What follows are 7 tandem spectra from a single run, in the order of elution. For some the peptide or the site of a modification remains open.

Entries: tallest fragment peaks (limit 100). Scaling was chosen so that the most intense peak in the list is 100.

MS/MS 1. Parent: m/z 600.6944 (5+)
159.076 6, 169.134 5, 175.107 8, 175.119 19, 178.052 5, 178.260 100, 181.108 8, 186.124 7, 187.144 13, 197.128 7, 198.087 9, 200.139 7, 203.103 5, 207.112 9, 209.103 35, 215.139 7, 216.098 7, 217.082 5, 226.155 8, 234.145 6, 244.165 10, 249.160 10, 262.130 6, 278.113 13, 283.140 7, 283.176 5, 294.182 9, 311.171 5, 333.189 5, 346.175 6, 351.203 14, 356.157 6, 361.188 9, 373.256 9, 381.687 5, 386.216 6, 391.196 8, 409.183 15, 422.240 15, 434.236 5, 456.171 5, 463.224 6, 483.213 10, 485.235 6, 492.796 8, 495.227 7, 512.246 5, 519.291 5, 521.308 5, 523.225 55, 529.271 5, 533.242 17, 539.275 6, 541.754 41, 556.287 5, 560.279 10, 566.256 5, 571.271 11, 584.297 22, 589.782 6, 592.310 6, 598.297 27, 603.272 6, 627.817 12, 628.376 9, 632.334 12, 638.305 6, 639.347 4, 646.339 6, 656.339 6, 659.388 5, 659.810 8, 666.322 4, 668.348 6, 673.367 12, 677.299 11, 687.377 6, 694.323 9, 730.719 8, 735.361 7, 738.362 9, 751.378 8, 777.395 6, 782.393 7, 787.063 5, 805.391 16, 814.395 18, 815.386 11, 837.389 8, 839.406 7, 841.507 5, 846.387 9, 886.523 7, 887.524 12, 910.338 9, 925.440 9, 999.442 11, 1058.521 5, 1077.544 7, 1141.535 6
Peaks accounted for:
a2	181.108
b2	209.103
b3-H2O	262.130
int PGK	283.176
y2	294.182
y3	351.203
int YNI	391.196
b4	409.183
y4	422.240
int KYNI	519.291
y5	521.308
b5	523.225
b10-NH3++	533.242
b10++	541.754
int PGKYN	560.279
y10-CH4SO++	571.271
b11-NH3++	589.782
b11++	598.297
y10++	603.272
y11-CH4SO++	627.817
y11++	659.810
int PGKYNI	673.367
b7	677.299
a8	777.395
b8	805.391
y15-CH4SO++	814.395
y7	815.386
y15-H2O++	837.389
y15++	846.387
y10-CH4SO	1141.535
Proposed peptides:
  HAAENPGKYNILGTNTIM(+15.99)DKMM(+31.99)VAGFK (prob. 40%)
  HAAENPGKYNILGTNTIM(+15.99)DKM(+31.99)MVAGFK (prob. 35%)
  HAAENPGKYNILGTNTIMDKM(+31.99)M(+15.99)VAGFK (prob. 15%)
The peaks do not settle the modification site.

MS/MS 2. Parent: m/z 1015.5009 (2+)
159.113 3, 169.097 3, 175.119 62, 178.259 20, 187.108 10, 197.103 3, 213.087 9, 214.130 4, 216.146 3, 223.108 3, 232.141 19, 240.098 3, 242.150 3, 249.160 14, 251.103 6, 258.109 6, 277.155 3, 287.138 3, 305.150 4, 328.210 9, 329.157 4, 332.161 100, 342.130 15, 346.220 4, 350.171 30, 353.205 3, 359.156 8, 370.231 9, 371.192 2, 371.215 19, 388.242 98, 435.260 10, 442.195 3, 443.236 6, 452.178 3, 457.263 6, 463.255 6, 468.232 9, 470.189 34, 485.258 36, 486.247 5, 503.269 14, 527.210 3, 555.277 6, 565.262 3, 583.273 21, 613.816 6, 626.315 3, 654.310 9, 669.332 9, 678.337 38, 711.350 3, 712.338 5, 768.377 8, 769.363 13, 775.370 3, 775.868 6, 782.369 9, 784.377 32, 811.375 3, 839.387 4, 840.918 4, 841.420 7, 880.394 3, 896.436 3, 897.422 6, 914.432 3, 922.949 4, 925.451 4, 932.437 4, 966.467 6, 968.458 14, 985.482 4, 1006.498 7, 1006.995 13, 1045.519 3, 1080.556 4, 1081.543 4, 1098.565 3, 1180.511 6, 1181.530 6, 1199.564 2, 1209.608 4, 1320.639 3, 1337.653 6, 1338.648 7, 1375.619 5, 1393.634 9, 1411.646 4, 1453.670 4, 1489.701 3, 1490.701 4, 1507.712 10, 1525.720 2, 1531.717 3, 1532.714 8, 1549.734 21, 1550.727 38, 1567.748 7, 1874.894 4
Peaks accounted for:
a2	159.113
b2-H2O	169.097
y1	175.119
b2	187.108
int PD	213.087
int GR	214.130
int SY-CO	223.108
int EQ-H2O	240.098
int QI	242.150
int YI-CO	249.160
int SY	251.103
int EQ	258.109
int YI	277.155
int N(+0.98)GR	329.157
b3-H2O	332.161
int PDE	342.130
b3	350.171
y3-H2O	370.231
int EQI	371.192
y3-NH3	371.215
y3	388.242
a4	435.260
b4	463.255
int PDEQ	470.189
y4-H2O	485.258
y4-NH3	486.247
y4	503.269
int PDEQI	583.273
y11++	613.816
int PDEQIA	654.310
y12-H2O++	669.332
y12++	678.337
y6-H2O	711.350
y6-NH3	712.338
y7-H2O	768.377
y7-NH3	769.363
y14-H2O++	775.370
y14-NH3++	775.868
y14++	784.377
y15++	840.918
y15++ isotope	841.420
y8-H2O	896.436
y8-NH3	897.422
b8	932.437
y9-NH3	968.458
y9	985.482
precursor-H2O++	1006.498
precursor-NH3++	1006.995
b9	1045.519
y10-H2O	1080.556
y10-NH3	1081.543
y10	1098.565
y11-NH3	1209.608
y12-H2O	1337.653
y12-NH3	1338.648
y13-NH3	1453.670
y14-H2O	1549.734
y14-NH3	1550.727
y14	1567.748
Proposed peptides:
  VSYIPDEQIAQGPEN(+0.98)GRR (prob. 99%)

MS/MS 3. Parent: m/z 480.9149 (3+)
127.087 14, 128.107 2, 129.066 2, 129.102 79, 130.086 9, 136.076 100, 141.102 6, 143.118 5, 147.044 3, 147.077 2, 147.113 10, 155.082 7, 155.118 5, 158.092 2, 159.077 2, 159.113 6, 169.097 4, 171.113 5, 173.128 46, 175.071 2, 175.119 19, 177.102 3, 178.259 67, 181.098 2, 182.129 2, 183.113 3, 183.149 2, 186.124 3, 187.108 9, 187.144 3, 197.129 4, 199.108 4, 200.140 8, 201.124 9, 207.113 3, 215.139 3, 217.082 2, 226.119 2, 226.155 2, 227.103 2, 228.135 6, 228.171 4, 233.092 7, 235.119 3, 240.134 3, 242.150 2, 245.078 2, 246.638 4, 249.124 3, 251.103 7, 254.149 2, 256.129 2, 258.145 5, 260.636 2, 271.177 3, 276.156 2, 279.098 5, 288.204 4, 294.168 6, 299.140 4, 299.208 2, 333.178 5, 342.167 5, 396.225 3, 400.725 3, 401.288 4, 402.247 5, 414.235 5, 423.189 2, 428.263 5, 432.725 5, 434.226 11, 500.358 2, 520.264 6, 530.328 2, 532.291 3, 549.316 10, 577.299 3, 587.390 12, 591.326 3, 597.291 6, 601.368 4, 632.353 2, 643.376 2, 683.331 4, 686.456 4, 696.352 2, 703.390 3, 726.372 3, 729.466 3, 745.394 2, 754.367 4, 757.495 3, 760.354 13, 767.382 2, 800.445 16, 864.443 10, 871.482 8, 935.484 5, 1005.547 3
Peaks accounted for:
immonium Y	136.076
y1-NH3	158.092
y1	175.119
int APA	240.134
a2	251.103
y2-NH3	271.177
b2	279.098
y2	288.204
int VKA	299.208
y7-CH4SO++	400.725
y3	402.247
int DVKA	414.235
y7++	432.725
y9++	532.291
y4	549.316
b5	577.299
y5-CH4SO	632.353
y5	696.352
y6-CH4SO	703.390
b7	745.394
y6	767.382
y7-CH4SO	800.445
y7	864.443
y8-CH4SO	871.482
y8	935.484
Proposed peptides:
  YDVKAPAM(+15.99)FNIR (prob. 99%)

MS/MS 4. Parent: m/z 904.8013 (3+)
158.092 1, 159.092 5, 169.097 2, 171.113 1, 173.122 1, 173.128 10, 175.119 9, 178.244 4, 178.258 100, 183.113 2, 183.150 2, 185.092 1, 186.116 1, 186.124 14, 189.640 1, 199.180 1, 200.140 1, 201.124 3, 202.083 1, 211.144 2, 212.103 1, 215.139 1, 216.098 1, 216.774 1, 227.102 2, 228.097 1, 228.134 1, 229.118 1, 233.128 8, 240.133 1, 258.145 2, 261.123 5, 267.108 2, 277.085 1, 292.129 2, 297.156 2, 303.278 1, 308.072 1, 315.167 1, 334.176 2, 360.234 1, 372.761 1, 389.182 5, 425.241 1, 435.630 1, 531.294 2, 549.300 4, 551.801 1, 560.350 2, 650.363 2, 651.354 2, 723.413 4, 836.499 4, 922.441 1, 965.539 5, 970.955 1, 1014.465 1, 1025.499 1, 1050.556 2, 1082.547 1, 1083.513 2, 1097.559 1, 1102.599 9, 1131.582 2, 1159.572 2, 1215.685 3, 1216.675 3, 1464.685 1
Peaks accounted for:
y1-NH3	158.092
a2	173.128
y1	175.119
b2-H2O	183.113
b2	201.124
b3-H2O	240.133
b3	258.145
int YGI	334.176
y3	360.234
b5-H2O	531.294
b5	549.300
y9++	551.801
y5	560.350
y6	723.413
y7	836.499
y8	965.539
y9	1102.599
y10	1215.685
Proposed peptides:
  SLGKYGIIC(+57.02)M(+15.99)EDLIHEIYTVGKR at M+1 (prob. 99%)

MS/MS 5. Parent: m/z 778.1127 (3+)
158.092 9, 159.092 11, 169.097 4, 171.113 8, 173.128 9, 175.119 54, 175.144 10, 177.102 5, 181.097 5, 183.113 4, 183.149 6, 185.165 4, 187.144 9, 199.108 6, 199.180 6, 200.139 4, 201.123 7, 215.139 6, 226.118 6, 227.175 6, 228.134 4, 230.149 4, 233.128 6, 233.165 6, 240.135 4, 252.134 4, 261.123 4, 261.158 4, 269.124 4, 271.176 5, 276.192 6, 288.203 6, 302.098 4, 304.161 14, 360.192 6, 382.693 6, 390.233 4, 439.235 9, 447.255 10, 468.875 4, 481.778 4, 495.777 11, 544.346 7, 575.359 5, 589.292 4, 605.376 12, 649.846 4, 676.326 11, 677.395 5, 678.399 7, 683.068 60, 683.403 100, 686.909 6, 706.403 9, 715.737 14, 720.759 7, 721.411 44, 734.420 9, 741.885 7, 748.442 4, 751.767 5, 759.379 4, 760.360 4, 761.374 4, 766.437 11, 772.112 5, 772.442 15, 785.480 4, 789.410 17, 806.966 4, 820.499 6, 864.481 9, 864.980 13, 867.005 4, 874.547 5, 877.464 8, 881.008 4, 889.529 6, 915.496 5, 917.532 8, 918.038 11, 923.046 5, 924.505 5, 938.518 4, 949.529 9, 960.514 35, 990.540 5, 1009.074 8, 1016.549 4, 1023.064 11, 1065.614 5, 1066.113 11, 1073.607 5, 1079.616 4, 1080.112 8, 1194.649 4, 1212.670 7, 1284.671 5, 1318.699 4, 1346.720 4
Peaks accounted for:
y1-NH3	158.092
b2	171.113
y1	175.119
y2-NH3	271.176
y2	288.203
b8++	382.693
b9++	439.235
b10++	495.777
y5	605.376
b13-NH3++	678.399
y18+++	683.068
y18+++ isotope	683.403
b13++	686.909
y19+++	721.411
y6	734.420
precursor-H2O+++	772.112
precursor-NH3+++	772.442
y14++	820.499
b16++	864.481
b16++ isotope	864.980
b9	877.464
y16++	917.532
y16++ isotope	918.038
b18++	949.529
y8	960.514
b10	990.540
b19++	1023.064
b20++	1079.616
b20++ isotope	1080.112
y10-NH3	1212.670
Proposed peptides:
  GLN(+0.98)GRGHALLILRPEELGFLR (prob. 90%)

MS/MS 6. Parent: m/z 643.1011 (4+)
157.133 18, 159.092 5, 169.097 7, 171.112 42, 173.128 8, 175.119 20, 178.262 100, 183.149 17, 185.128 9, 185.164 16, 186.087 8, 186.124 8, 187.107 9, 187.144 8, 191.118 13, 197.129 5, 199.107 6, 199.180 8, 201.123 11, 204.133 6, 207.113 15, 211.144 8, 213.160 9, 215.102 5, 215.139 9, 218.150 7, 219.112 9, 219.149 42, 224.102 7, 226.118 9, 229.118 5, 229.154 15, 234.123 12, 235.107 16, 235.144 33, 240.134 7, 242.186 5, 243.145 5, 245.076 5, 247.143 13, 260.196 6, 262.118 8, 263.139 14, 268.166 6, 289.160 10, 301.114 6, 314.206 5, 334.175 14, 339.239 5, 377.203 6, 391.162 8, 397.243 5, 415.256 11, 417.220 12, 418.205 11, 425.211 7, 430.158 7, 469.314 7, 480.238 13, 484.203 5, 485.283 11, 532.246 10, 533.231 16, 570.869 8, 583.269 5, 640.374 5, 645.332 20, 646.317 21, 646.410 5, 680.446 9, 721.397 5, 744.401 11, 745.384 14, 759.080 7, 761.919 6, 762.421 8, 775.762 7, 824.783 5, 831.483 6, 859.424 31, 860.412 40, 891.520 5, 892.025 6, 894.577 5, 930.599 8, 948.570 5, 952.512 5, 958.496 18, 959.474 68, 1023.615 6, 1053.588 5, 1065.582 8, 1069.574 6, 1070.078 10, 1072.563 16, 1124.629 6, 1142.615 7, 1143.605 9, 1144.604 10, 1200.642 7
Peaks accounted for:
b2	171.112
y1	175.119
y2	289.160
b3	334.175
y3	418.205
y8++	480.238
y4	533.231
y5	646.317
y6	745.384
y14-NH3++	762.421
y7	860.412
y8	959.474
y9	1072.563
y10	1143.605
y10 isotope	1144.604
Proposed peptides:
  VAYVSFGPHAGKLVAIVDVIDQ(+0.98)NR (prob. 50%)
  VAYVSFGPHAGKLVAIVDVIDQN(+0.98)R (prob. 45%)
The peaks do not settle the modification site.

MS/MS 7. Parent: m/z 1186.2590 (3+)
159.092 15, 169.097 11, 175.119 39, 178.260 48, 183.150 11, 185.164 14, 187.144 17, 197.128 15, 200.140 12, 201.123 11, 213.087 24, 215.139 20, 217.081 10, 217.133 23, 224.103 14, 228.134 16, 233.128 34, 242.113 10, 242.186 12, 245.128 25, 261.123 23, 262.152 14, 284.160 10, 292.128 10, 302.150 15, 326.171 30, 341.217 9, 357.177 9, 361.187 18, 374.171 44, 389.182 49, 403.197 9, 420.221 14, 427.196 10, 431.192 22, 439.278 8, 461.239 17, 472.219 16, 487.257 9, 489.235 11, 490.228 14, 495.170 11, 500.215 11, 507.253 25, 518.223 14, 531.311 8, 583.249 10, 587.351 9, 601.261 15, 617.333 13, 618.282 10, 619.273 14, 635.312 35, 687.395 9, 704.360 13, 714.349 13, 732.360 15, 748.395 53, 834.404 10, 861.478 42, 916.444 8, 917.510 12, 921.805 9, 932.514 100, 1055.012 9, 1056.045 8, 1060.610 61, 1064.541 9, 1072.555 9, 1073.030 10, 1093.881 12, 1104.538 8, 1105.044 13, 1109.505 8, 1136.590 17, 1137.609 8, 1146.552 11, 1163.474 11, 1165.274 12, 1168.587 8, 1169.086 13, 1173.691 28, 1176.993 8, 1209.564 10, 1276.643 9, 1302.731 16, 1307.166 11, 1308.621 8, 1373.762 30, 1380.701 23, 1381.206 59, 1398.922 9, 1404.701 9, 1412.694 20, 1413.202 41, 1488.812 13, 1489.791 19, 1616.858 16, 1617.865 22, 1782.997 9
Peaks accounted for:
y1	175.119
a2	187.144
b2-H2O	197.128
b2	215.139
int SGP-H2O	224.103
int SGP	242.113
y2-NH3	245.128
y2	262.152
b3-H2O	284.160
int GPF	302.150
int PDL	326.171
int EVQ	357.177
int PFE	374.171
int SGPF	389.182
y4-NH3	403.197
y4	420.221
int GPFE	431.192
y5-H2O	489.235
y5-NH3	490.228
y5	507.253
y11++	587.351
int PDLYK	617.333
y6-NH3	618.282
y6	635.312
y13++	687.395
a7	704.360
b7-H2O	714.349
b7	732.360
y7	748.395
y8	861.478
y9	932.514
y10	1060.610
y20++	1104.538
y20++ isotope	1105.044
y21-CH4SO++	1136.590
y21++	1168.587
y21++ isotope	1169.086
y11	1173.691
y12	1302.731
y13	1373.762
y25-CH4SO++	1380.701
y25-CH4SO++ isotope	1381.206
b25++	1404.701
y25++	1412.694
y25++ isotope	1413.202
y14	1488.812
y15	1616.858
y15 isotope	1617.865
Proposed peptides:
  ITSGPFEPDLYKSEM(+15.99)EVQDAELKALLQSSASR at M+1 (prob. 98%)

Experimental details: Source species: Homo sapiens. The study repurposes the cardiac glycoside Lanatoside C (Lac) as an inhibitor of the FOXP3/RUNX1 complex in regulatory T cells. Lac causes proteasomal degradation of RUNX1. To find the E3 ligase responsible, HEK293T cells expressing tagged RUNX1 were treated with MG132 and Lac, and RUNX1 immunoprecipitates (with IgG control) were analysed by IP-MS in three biological replicates. Sample details: strain: HEK293T expressing RUNX1-Clu-Myc; genotype: overexpression of RUNX1-Clu-Myc; treatment: MG132 then Lanatoside C; dose: MG132 5 µM; time: MG132 1 h, then Lanatoside C 6 h. The digest was prepared with trypsin. The instrument was Orbitrap Fusion Lumos, and the fragmentation method was HCD.